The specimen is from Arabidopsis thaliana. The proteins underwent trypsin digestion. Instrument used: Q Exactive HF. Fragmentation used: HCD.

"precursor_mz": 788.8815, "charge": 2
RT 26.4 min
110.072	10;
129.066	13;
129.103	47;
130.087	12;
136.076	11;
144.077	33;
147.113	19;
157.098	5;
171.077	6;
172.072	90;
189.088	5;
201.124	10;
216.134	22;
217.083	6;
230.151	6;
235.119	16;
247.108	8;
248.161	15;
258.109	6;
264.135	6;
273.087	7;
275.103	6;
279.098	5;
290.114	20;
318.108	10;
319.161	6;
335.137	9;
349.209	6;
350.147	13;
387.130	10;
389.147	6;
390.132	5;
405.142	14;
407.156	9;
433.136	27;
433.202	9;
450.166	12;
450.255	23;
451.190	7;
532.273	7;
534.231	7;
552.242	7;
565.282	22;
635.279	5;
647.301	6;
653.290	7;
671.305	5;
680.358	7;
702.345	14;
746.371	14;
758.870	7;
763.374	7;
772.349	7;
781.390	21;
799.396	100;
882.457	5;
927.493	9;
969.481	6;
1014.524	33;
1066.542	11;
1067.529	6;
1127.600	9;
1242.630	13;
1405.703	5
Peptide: (carb)-QYDISKPHDTTTK (confidence 85%)
Mods: carbamylation on the N-terminus | Calculated monoisotopic mass: 1575.7529 Da | Error: -2.8 ppm | Intensity explained: 73% | Cleavages seen: 12 of 12 | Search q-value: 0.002 | Neutral mass: 1575.748 Da
Interpreted peaks:
  110.072 H immonium
  129.103 y1-H2O
  130.087 y1-NH3
  136.076 Y immonium
  144.077 a1
  147.113 y1
  172.072 b1
  189.088 int(DT-CO)
  201.124 int(IS)
  216.134 int(SK)
  217.083 int(DT)
  230.151 y2-H2O
  235.119 int(PH)
  248.161 y2
  279.098 int(YD)
  318.108 b2-NH3
  335.137 b2
  349.209 y3
  350.147 int(PHD)
  433.136 b3-NH3
  450.166 b3
  450.255 y4
  552.242 int(PHDTT)
  565.282 y5
  653.290 int(PHDTTT)
  702.345 y6
  781.390 y7-H2O
  799.396 y7
  927.493 y8
  1014.524 y9
  1127.600 y10
  1242.630 y11
  1405.703 y12